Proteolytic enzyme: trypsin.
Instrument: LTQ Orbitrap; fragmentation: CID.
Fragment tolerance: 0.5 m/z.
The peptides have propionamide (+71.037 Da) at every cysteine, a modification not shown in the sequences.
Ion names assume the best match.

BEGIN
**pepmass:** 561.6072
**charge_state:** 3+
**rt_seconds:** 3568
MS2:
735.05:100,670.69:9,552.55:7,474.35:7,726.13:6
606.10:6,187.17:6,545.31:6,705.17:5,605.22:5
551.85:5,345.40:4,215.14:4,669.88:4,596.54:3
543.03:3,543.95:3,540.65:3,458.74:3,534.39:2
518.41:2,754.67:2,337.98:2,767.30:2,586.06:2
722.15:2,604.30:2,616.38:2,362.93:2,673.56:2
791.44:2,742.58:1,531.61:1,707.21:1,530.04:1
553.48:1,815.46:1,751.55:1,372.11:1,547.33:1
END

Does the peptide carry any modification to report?
No reportable modification.

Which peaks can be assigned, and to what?
a2 at 187.17 | b2 at 215.14 | y9++ at 458.74 | y4 at 474.35 | b9++ at 534.39 | y5 at 545.31 | b11++ at 605.22 | y11++ at 606.10 | b12++ at 669.88 | y12++ at 670.69 | y13++ at 735.05

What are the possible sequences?
TIEEMYGKDAAEAVR
Posterior probability: 99%

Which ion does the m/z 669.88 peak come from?
m/z 669.88 is identified as b12++, representing the first 12 residues (TIEEMYGKDAAE), charge 2+.

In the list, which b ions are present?
b2, b9, b11 and b12.

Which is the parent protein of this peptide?
Triosephosphate isomerase (tpiA, A0A4P9CB37), residues 191 to 205.